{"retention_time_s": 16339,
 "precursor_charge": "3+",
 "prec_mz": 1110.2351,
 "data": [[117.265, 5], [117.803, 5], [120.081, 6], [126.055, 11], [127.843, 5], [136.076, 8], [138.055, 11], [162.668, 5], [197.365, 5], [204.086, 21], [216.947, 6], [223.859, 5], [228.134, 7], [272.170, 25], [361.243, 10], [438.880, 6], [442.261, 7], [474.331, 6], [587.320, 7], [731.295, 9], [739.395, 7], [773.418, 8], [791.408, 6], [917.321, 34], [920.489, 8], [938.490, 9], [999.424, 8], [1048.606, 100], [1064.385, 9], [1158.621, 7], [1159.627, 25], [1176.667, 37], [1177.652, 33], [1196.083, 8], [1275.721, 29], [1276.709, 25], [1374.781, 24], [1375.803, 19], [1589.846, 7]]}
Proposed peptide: LVQTYSVFPNQDEMSDVVVQPYNSLLTLK at M+1
Certainty: 85%
Alternatives: something unlisted [15%]
Modifications: none; Theoretical neutral mass: 3326.6744 Da; Bond coverage: 8 of 28; Measured neutral mass: 3327.683 Da (M+1 peak)
What each peak is: 361.243 (y3); 474.331 (y4); 1048.606 (y9); 1176.667 (y10); 1275.721 (y11); 1374.781 (y12); 442.261 (b4); 938.490 (b8); 1158.621 (y10-H2O); 1159.627 (y10-NH3); 587.320 (b5-H2O); 773.418 (b7-H2O); 920.489 (b8-H2O); 228.134 (int VQ); 120.081 (imm. F); 136.076 (imm. Y)

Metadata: Organism of origin: Homo sapiens. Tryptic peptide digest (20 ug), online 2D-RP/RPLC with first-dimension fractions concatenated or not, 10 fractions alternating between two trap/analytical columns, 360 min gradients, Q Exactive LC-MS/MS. Experimental condition: fraction: 06. The proteins were cleaved with trypsin. Frag. method: HCD.